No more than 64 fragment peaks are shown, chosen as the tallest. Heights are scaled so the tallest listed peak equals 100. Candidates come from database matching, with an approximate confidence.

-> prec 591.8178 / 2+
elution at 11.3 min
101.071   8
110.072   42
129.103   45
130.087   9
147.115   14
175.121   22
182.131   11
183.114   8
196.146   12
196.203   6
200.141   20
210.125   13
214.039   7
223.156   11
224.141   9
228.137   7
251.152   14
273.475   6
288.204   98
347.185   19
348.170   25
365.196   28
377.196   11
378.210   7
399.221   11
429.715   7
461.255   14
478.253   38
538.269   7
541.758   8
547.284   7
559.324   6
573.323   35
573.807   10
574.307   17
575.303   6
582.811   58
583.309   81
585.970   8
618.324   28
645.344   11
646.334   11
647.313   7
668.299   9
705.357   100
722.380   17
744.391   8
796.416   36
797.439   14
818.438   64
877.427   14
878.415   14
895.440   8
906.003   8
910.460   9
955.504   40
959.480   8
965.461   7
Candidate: QVHLSGGTDLR, 0.99
Mods: none; Elemental formula: C49H83N17O17; Theoretical neutral mass: 1181.6153 Da; Cleavages seen: 6 of 10; Residues the ladder does not order: Q1-V2, G6-D9
Peak identities:
175.121  y1
288.204  y2
618.324  y6
705.357  y7
818.438  y8
955.504  y9
478.253  y9++
228.137  b2
365.196  b3
895.440  b9
210.125  b2-H2O
347.185  b3-H2O
348.170  b3-NH3
461.255  b4-NH3
877.427  b9-H2O
878.415  b9-NH3
101.071  a1
200.141  a2
582.811  precursor-H2O++
583.309  precursor-NH3++
223.156  int(HL-CO)
251.152  int(HL)
110.072  imm. H

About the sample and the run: The analysed material came from Acididesulfobacillus acetoxydans. Experimental condition: strain: DSM 29876; material: cells; medium: anoxic basal medium with glycerol and yeast extract; time: mid-exponential phase; treatment: nitrate as electron acceptor (20 mM nitrate). Enzymatic digestion was performed using trypsin. Fragmentation was carried out by HCD, with Orbitrap Exploris 480 as the instrument.